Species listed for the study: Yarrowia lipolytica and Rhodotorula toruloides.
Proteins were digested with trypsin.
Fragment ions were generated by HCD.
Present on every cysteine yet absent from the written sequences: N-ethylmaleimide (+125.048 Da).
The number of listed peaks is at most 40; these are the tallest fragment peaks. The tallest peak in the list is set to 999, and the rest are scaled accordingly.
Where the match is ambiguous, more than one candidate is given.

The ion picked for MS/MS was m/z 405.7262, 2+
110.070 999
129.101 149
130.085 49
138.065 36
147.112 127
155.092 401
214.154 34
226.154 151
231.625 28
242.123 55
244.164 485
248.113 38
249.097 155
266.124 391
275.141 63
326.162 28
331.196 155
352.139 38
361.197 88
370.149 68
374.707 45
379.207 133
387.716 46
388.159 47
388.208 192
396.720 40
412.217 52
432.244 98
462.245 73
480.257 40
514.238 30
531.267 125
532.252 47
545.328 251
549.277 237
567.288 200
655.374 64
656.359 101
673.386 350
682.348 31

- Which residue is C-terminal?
  Lysine, symbol K.

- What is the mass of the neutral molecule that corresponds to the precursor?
  Multiplying (m/z − 1.00728) by 2 gives a neutral mass of 809.438 Da.

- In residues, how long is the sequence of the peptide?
  7 residues long.

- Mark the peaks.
  y1 = 147.112; y2 = 244.164; y3 = 331.196; y4 = 432.244; y5 = 545.328; y6 = 673.386; b2 = 266.124; b3 = 379.207; b4 = 480.257; b5 = 567.288; y1-H2O = 129.101; y1-NH3 = 130.085; y2-H2O = 226.154; y6-H2O = 655.374; y6-NH3 = 656.359; b2-H2O = 248.113; b2-NH3 = 249.097; b3-H2O = 361.197; b4-H2O = 462.245; b4-H2O^2 = 231.625; b5-H2O = 549.277; b5-H2O^2 = 275.141; prec-H2O^2 = 396.720; immonium H = 110.070

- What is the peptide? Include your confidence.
  HQITSPK
Confidence in the match: 0.99
Lower-ranked matches: -

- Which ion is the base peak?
  m/z 110.070, ion immonium H, the immonium ion of histidine.